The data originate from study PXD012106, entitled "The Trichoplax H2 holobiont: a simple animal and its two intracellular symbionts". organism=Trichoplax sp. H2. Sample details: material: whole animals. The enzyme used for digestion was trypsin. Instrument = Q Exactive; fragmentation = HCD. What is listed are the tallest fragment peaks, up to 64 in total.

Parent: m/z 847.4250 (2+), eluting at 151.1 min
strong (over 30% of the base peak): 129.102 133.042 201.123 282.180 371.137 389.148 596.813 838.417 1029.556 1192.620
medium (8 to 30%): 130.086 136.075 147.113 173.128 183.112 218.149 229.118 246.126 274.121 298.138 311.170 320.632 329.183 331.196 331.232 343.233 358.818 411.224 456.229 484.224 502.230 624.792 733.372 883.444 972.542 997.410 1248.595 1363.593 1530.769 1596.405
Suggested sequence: EVC[Carbamidomethyl]IYGPSKDVDLAK (confidence 99%)
Modified residues: carbamidomethylation on C3 | Calculated monoisotopic mass: 1692.8393 Da | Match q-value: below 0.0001 | Neutral mass: 1692.835 Da | Order not fixed by the main ion series: E1-V2, P7-V11
Interpreted peaks: y1-18 (129.102), y1-17 (130.086), imm C(cam) (133.042), imm Y (136.075), y1 (147.113), a2 (201.123), y2 (218.149), b2 (229.118), int. C[Carbamidomethyl]I-28 (246.126), int. C[Carbamidomethyl]I (274.121), y3 (331.232), b3-18 (371.137), b3 (389.148), b4-18 (484.224), b4 (502.230), y11^2+ (596.813), b11^2+ (624.792), y13^2+ (733.372), prec-18^2+ (838.417), y9 (972.542), y10 (1029.556), y11 (1192.620), b11 (1248.595)